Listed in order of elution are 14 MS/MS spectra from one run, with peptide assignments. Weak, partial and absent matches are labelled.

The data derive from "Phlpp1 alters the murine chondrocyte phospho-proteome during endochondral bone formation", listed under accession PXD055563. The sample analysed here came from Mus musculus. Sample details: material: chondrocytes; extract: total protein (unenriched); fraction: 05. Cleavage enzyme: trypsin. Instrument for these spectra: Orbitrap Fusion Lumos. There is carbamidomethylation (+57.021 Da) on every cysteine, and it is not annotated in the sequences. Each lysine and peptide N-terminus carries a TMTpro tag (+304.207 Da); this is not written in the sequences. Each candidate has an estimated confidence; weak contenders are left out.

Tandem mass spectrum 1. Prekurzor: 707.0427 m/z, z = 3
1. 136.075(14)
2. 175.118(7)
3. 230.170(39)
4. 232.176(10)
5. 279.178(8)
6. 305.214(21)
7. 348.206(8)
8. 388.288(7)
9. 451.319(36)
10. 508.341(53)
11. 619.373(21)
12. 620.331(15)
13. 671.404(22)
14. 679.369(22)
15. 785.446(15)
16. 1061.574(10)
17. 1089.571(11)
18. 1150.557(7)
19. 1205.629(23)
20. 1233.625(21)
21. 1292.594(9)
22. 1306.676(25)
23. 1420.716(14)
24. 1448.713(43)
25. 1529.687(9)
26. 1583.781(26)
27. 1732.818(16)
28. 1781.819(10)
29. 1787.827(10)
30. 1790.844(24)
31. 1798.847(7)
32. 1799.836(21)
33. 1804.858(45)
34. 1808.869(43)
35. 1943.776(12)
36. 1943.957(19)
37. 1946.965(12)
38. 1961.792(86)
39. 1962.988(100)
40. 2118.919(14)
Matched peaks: y1 +K (451.319); y2 +G (508.341); y3 +Y (671.404); y4 +N (785.446); b9 (1089.571); b11 +GS (1233.625); b13 +TN (1448.713); a9 (1061.574); a11 (1205.629); a13 (1420.716); imm Y (136.075); tag ion (305.214)
Candidates, best first: {"GNR(me)GSGGGQGSTNYGK": "less likely"}

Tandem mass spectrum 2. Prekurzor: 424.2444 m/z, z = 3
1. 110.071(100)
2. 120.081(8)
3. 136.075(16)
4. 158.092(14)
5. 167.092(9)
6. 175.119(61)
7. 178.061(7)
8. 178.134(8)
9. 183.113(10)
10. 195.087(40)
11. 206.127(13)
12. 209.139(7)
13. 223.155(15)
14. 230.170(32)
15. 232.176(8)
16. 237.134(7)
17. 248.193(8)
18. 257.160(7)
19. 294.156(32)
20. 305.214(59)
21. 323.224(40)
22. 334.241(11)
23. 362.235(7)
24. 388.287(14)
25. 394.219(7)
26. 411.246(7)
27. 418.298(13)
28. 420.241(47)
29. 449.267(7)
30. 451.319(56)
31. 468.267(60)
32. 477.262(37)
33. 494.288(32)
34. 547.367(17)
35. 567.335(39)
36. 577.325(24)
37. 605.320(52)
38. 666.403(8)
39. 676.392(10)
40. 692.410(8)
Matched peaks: y1 +R (175.119); y3 +HV (411.246); y3^2 (206.127); y4 +G (468.267); y5 +V (567.335); y6 +V (666.403); b1 +N(deam) (420.241); b2 +G (477.262); b3 +Q (605.320); y1-NH3 (158.092); y2-NH3 (257.160); y3-NH3 (394.219); a2 (449.267); a3 (577.325); internal GH-CO (167.092); internal GH (195.087); internal HV-CO (209.139); internal HV (237.134); internal VGH (294.156); imm H (110.071); tag ion (305.214)
Candidates, best first: {"N(deam)GQVVGHVR": "almost certain"}
Matched intensity: 67% | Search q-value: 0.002 | Species: Mus musculus | Order not fixed by the main ion series: H7-V8

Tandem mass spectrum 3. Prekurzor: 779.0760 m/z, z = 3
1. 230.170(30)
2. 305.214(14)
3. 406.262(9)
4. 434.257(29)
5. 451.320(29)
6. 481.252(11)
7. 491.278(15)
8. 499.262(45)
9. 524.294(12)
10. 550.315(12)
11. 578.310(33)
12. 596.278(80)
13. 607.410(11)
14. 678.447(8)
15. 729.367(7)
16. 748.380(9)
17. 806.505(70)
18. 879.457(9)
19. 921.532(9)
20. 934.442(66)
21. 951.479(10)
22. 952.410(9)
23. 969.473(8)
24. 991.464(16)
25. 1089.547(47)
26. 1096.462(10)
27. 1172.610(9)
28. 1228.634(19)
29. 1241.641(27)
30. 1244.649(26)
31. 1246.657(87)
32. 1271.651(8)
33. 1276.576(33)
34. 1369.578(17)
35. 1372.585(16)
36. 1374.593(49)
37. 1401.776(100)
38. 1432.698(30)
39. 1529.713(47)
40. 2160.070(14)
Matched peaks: y1 +K (451.320); y3 +GV (607.410); y4 +A (678.447); y6 +GA (806.505); y7 +D (921.532); y12 (1401.776); y16^2 (879.457); y18^2 +GS (951.479); b1 +E (434.257); b2 +G (491.278); b3 +S (578.310); b5 +P(ox)G (748.380); b7 +AD (934.442); b8 +G (991.464); b13 (1529.713); a1 (406.262); a3 (550.315); internal PP(ox)GRDG (596.278); tag ion (305.214)
Candidates, best first: {"EGSP(ox)GADGPP(ox)GRDGAAGVK": "more likely than not"}

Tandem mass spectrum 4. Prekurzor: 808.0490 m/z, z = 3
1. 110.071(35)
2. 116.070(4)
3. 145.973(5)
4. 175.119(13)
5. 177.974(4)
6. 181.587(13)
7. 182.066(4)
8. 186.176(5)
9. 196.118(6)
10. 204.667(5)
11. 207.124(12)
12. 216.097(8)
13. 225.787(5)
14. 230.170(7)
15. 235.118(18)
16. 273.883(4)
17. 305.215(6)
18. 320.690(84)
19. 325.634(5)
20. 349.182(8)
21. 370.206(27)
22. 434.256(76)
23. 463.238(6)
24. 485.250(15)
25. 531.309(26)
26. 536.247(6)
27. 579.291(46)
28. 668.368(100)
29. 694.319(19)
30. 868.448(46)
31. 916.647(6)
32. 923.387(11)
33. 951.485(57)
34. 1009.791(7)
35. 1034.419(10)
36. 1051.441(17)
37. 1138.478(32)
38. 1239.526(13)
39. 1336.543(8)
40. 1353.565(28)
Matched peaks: y1 +R (175.119); y3 +SS (349.182); y5 +MV (579.291); y6 +D (694.319); y8 +ND (923.387); y9 +Q (1051.441); y10 +S (1138.478); y11 +T (1239.526); y12 +N (1353.565); b1 +E (434.256); b2 +P (531.309); b3 +H (668.368); b4^2 +A (370.206); b5 +E (868.448); b6^2 +T (485.250); y9-NH3 (1034.419); y12-NH3 (1336.543); b6-H2O (951.485); internal PH-CO (207.124); internal NT (216.097); internal PH (235.118); internal PHAET (536.247); imm H (110.071); tag ion (305.215)
Candidates, best first: {"EPHAETVNTSQNDDMVSSR with an M+1 precursor": "almost certain"}
Matched intensity: 79% | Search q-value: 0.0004 | Species: Mus musculus | Order not fixed by the main ion series: N12-D13, M15-V16

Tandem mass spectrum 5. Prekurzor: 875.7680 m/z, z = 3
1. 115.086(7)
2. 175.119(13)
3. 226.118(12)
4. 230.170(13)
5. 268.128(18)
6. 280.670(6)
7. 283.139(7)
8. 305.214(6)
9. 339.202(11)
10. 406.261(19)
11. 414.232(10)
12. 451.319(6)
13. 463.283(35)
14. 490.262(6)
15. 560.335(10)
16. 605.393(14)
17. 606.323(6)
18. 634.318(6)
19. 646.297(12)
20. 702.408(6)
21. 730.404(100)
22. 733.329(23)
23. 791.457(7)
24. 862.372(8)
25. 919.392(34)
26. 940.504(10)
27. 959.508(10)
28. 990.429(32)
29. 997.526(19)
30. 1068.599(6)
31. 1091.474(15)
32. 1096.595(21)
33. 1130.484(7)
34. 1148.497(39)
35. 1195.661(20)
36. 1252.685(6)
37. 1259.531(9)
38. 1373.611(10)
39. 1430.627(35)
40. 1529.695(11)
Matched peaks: y1 +R (175.119); y6 (646.297); y7 +S (733.329); y8 +E (862.372); y9 +G (919.392); y10 +A (990.429); y11 +T (1091.474); y12 +G (1148.497); y14 +PQ (1373.611); y15 +G (1430.627); y16 +V (1529.695); b1 +T (406.261); b2 +G (463.283); b3 +P (560.335); b5 +P(ox)G (730.404); b7 +PP(ox) (940.504); b8 +G (997.526); b9 +V (1096.595); b10 +V (1195.661); b11 +G (1252.685); y12-H2O (1130.484); y13-NH3 (1259.531); a5 (702.408); a9 (1068.599); internal PQ (226.118); internal GPP(ox) (268.128); internal GPQ (283.139); tag ion (305.214)
Candidates, best first: {"TGPP(ox)GPP(ox)GVVGPQGTAGESGPMGER": "more likely than not"}

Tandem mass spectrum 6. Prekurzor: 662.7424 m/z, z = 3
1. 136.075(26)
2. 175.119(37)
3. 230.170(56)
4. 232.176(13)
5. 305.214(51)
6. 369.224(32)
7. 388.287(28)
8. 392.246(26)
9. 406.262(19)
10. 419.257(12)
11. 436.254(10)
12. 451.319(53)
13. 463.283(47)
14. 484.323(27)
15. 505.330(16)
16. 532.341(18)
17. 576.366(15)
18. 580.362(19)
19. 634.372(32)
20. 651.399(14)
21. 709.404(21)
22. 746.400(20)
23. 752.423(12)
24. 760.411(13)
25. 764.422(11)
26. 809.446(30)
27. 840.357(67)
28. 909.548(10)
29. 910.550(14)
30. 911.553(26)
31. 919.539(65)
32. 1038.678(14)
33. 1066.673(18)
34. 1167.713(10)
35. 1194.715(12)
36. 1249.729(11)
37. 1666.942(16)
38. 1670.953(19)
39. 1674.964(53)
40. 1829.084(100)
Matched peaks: y1 +K (451.319); y2 +E (580.362); y3 +E (709.404); y5 +PI (919.539); b1 +S (392.246); b2 +I (505.330); b3 +E (634.372); b4 +K (1066.673); a4 (1038.678); tag ion (305.214)
Candidates, best first: {"SIEKPIEEK with an M+1 precursor": "almost certain"}
Matched intensity: 29% | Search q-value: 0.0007 | Species: Mus musculus | Order not fixed by the main ion series: P5-I6

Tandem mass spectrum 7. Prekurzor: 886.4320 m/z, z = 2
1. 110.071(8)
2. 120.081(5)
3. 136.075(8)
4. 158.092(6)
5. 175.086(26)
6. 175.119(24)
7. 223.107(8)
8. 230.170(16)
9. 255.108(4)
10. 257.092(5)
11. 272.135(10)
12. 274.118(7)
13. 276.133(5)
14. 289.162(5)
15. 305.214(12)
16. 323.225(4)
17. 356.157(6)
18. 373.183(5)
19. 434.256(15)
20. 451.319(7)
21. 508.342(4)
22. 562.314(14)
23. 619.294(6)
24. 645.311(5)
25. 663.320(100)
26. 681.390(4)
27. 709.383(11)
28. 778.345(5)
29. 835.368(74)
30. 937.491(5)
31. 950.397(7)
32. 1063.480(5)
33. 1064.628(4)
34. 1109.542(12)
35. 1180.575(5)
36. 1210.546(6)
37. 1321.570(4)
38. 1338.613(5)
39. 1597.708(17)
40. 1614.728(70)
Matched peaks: y1 +R (175.119); y2 +N (289.162); y5 +AW(ox)T (663.320); y6 +D (778.345); y7 +G (835.368); y8 +D (950.397); y9 +L (1063.480); y10 +F (1210.546); y11 +Q (1338.613); b1 +E (434.256); b2 +Q (562.314); b3 +F (709.383); b5 +LD (937.491); b7 +GD (1109.542); b8 +A (1180.575); y1-NH3 (158.092); y2-NH3 (272.135); y3-NH3 (373.183); y5-H2O (645.311); y11-NH3 (1321.570); a3 (681.390); internal AW(ox) (274.118); internal QF (276.133); imm F (120.081); tag ion (305.214)
Candidates, best first: {"EQFLDGDAW(ox)TNR": "more likely than not"}

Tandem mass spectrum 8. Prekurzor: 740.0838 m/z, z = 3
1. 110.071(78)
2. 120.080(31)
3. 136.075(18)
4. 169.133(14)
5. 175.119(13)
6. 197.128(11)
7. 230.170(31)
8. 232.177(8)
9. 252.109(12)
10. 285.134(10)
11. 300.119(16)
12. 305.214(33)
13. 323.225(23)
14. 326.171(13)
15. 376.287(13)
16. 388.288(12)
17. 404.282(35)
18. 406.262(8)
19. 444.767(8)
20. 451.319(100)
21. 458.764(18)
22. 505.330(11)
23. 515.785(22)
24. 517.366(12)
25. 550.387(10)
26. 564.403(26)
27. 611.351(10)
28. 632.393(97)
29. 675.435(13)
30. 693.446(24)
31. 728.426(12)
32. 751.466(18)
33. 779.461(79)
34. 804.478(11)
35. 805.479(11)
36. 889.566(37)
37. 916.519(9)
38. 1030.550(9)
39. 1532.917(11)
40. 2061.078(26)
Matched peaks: y1 +K (451.319); y2 +I (564.403); y3 +E (693.446); y5 +PV (889.566); b1 +V (404.282); b2 +I (517.366); b3 +D (632.393); b4 +F (779.461); b5 +H (916.519); b5^2 (458.764); b6^2 +N (515.785); y3-H2O (675.435); a1 (376.287); a4 (751.466); internal PV-CO (169.133); internal PV (197.128); internal HN (252.109); internal FH (285.134); internal PSD (300.119); internal PVE (326.171); imm H (110.071); imm F (120.080); tag ion (305.214)
Candidates, best first: {"VIDFHNPSDPVEIK": "almost certain"}
Matched intensity: 75% | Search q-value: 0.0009 | Species: Mus musculus | Termini: one end was not made by the enzyme | Order not fixed by the main ion series: P7-D9, P10-V11

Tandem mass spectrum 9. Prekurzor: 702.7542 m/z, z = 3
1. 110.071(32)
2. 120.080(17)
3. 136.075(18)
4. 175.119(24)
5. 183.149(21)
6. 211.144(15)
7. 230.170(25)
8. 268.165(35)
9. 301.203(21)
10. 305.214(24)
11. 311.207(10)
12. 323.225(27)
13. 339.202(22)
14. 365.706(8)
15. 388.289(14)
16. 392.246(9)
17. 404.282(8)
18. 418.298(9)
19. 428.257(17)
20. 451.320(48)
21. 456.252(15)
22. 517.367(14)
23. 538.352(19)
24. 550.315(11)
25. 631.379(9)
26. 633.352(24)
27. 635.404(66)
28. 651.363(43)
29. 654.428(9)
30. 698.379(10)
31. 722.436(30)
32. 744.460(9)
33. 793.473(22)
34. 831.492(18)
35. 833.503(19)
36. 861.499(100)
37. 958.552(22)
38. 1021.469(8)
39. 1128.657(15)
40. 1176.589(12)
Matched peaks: y1 +K (451.320); y2 +S (538.352); y3 +P (635.404); y4 +S (722.436); y5 +A (793.473); b1 +S (392.246); b3 +GT (550.315); b4 +T (651.363); b6 +PL (861.499); b7 +P (958.552); b9 +LG (1128.657); b4-H2O (633.352); a6 (833.503); internal PL-CO (183.149); internal PL (211.144); internal PLG (268.165); internal PLGA (339.202); tag ion (305.214)
Candidates, best first: {"SGTTPLPLGAIASPSK with an M+1 precursor": "almost certain"}
Matched intensity: 62% | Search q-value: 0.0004 | Order not fixed by the main ion series: G2-T3, P5-L6, L8-G9, A10-I11

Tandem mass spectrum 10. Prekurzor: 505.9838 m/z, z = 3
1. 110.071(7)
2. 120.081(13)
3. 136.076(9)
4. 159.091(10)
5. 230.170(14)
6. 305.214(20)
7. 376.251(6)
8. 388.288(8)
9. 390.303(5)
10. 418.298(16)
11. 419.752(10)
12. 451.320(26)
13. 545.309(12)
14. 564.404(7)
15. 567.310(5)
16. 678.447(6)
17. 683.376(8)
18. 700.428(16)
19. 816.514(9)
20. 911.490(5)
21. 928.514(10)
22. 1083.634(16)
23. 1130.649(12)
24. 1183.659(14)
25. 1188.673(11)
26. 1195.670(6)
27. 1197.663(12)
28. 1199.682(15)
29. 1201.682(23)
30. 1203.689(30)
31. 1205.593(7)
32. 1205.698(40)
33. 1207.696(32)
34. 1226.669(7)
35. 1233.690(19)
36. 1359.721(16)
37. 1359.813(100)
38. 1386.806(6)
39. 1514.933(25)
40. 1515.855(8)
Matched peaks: y1 +K (451.320); y3 +IN (678.447); b1 +I (418.298); a1 (390.303); tag ion (305.214)
Candidates, best first: {"IIGIDINK plus a sodium ion in place of a proton (+21.982 Da), site not determined": "about even"}

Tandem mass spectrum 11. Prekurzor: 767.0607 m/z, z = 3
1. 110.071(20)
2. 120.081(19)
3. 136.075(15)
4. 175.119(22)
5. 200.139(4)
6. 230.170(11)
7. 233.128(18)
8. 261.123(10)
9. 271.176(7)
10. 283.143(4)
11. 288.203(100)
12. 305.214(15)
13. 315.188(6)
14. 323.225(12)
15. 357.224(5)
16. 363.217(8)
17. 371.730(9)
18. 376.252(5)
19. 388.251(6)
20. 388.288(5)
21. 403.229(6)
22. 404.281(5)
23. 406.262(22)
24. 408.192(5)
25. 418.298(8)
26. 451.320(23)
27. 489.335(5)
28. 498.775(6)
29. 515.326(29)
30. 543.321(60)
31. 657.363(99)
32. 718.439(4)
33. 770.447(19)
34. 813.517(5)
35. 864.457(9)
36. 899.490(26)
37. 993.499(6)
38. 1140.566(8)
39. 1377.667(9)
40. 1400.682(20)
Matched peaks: y1 +R (175.119); y2 +L (288.203); y3 +N(deam) (403.229); y7 (864.457); y8 +E (993.499); y9 +F (1140.566); y11 +PY (1400.682); b1 +T (406.262); b2 +H (543.321); b3 +N (657.363); b4 +L (770.447); b5 +E (899.490); b6^2 +P (498.775); y2-NH3 (271.176); a2 (515.326); internal PY-CO (233.128); internal PY (261.123); internal PYF (408.192); imm H (110.071); imm F (120.081); imm Y (136.075); tag ion (305.214)
Candidates, best first: {"THNLEPYFESFINN(deam)LR": "almost certain"}
Matched intensity: 80% | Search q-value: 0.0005 | Species: Homo sapiens | Order not fixed by the main ion series: S10-N13

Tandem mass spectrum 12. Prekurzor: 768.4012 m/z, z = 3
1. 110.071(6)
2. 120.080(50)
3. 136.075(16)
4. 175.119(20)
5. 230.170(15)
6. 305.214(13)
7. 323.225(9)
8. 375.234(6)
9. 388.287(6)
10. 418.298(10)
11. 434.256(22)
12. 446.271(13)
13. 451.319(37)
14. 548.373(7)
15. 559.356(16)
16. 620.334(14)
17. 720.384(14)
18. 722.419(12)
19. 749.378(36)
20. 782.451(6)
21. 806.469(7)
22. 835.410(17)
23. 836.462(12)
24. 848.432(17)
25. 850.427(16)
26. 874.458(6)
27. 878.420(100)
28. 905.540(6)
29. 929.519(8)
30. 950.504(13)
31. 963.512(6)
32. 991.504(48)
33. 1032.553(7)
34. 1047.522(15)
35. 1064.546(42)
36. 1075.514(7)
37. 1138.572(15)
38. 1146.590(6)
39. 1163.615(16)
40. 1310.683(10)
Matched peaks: y1 +R (175.119); y3 +TV (375.234); y4 +A (446.271); y5 +L (559.356); y6 +Y (722.419); y7 +N (836.462); y8 +N (950.504); y9 +N (1064.546); y10 +V (1163.615); y11 +F (1310.683); b1 +E (434.256); b2 +W (620.334); b3 +E (749.378); b4 +E (878.420); b5 +L (991.504); b6 +F (1138.572); y9-NH3 (1047.522); y10-NH3 (1146.590); a4 (850.427); a5 (963.512); imm F (120.080); imm Y (136.075); tag ion (305.214)
Candidates, best first: {"EWEELFVNNNYLATVR with an M+2 precursor": "almost certain"}
Matched intensity: 74% | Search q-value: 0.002 | Order not fixed by the main ion series: T14-V15

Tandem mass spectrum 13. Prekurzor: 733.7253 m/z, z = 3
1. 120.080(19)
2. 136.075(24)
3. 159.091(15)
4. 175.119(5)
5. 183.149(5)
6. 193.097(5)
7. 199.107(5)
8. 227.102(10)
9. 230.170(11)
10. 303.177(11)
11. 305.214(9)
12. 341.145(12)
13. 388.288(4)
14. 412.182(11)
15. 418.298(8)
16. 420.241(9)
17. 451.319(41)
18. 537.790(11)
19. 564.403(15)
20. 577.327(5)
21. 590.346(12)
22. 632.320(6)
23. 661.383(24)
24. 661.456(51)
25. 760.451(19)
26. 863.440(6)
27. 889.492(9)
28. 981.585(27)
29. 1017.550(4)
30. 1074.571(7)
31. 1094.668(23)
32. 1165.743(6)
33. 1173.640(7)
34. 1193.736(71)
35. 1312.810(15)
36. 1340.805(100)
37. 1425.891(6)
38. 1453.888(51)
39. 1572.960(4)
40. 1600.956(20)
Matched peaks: b1 +L (418.298); b3 +GD (590.346); b4 +A (661.383); b5 +V (760.451); b6 +E (889.492); b7 +Q (1017.550); b8 +G (1074.571); b9 +V (1173.640); imm F (120.080); imm Y (136.075); tag ion (305.214)
Candidates, best first: {"LGDAVEQGVINNSVLGYF": "highly likely"}
Matched intensity: 20% | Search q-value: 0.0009 | Species: Mus musculus | Termini: one end was not made by the enzyme | Order not fixed by the main ion series: G2-D3, I10-F18

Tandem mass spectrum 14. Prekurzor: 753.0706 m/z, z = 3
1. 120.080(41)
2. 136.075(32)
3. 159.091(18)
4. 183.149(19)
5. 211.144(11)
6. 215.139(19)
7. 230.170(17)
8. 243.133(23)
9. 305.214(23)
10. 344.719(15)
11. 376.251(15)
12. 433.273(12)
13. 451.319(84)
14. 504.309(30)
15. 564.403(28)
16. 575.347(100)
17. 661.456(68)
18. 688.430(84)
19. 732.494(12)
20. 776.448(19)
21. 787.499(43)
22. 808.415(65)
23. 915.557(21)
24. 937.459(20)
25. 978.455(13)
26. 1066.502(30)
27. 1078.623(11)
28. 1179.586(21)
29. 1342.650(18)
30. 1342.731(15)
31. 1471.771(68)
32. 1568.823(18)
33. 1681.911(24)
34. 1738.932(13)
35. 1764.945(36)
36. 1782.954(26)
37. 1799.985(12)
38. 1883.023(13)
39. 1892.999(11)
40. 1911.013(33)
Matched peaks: y10 (1066.502); y11 +L (1179.586); y12 +Y (1342.650); b1 +A (376.251); b2 +Q (504.309); b3 +A (575.347); b4 +L (688.430); b5 +V (787.499); b6 +Q (915.557); b7 +Y (1078.623); b9 +LE(na) (1342.731); b10 +E (1471.771); b11 +P (1568.823); b12 +L (1681.911); b13 +T (1782.954); b14 +Q (1911.013); b13-H2O (1764.945); b14-H2O (1892.999); a14 (1883.023); internal PL-CO (183.149); internal PL (211.144); internal LT (215.139); imm Y (136.075); tag ion (305.214)
Candidates, best first: {"AQALVQYLEEPLTQVAAS with a sodium ion in place of a proton (+21.982 Da); the site is not settled": "highly likely"}
Species: Mus musculus